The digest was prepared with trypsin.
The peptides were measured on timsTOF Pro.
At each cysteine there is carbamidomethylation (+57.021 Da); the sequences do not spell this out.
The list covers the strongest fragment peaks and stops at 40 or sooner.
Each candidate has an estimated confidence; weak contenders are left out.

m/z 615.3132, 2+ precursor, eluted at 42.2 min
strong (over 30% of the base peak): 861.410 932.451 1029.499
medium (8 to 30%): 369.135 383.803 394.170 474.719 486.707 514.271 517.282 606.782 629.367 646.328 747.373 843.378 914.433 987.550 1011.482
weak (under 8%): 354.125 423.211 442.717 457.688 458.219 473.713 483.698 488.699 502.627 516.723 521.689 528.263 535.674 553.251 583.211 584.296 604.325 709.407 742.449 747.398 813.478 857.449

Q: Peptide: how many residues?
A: 11 residues.

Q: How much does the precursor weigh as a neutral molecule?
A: A neutral mass of 1228.612 Da follows from (m/z − 1.00728) × 2.

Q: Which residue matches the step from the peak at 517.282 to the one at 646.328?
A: With a residue mass of 129.043, glutamate (E) matches the gap of 129.046.

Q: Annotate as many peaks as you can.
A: 517.282 = y4, 646.328 = y5, 747.373 = y6, 861.410 = y7, 932.451 = y8, 1029.499 = y9, 584.296 = b6, 914.433 = y8-H2O, 458.219 = y8-NH3(2+), 1011.482 = y9-H2O

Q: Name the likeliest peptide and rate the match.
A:
#1 SLPANTEGWVR (0.99)

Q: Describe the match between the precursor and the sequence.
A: Error in ppm: -6.7 (calculated m/z 615.3173).

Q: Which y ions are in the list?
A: y4, y5, y6, y7, y8 and y9.

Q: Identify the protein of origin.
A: Developmental pluripotency associated 4 (DPPA4, F1MUC3), residues 235 to 245.